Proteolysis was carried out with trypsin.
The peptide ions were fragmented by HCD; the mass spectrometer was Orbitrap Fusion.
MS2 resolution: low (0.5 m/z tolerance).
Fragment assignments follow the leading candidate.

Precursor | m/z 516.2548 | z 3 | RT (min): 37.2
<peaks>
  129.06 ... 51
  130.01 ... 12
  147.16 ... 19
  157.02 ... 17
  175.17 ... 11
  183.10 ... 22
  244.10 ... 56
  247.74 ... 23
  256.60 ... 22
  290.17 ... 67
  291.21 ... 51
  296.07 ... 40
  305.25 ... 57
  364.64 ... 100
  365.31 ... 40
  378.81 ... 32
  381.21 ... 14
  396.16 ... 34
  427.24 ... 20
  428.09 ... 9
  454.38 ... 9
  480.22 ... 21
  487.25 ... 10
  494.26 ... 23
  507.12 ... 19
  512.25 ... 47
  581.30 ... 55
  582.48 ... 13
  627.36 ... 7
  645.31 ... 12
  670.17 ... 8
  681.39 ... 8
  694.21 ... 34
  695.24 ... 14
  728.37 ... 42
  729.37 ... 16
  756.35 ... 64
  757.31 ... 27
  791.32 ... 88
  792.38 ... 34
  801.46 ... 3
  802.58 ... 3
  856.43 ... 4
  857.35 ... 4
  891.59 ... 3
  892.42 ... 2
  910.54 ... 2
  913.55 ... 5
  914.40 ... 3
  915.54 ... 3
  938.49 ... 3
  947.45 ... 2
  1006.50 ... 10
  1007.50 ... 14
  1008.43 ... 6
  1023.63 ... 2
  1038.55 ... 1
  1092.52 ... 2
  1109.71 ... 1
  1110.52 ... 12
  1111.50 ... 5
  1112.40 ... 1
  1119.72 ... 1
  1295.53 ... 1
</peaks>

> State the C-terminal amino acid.
That is lysine (K).

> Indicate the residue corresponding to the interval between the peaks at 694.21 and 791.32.
Gap of 97.11 observed, consistent with residue mass 97.05 for proline (P).

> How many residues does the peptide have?
A total of 13 residues.

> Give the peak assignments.
791.32 y7+, 756.35 b6+, 305.25 b5++, 244.10 y2-H2O+, 581.30 y5+, 129.06 y1-H2O+, 512.25 b4+, 396.16 y7++, 792.38 y7+ M+1, 694.21 y6+, 378.81 b6++, 757.31 b6+ M+1, 494.26 b4-H2O+, 256.60 b4++, 480.22 y4+, 427.24 b7++, 147.16 y1+, 695.24 y6+ M+1, 582.48 y5+ M+1, 627.36 y11++, 938.49 y8+

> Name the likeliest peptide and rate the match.
#1 HRMSPFPLTSMDK (high, 99%)

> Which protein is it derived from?
Gephyrin (Gphn, Q8BUV3), residues 349 to 361.

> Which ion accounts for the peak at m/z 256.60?
m/z 256.60 corresponds to b4++, i.e. the first 4 residues (HRMS), charge 2+.

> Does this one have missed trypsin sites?
Missed cleavages: 1; C-terminal to R2.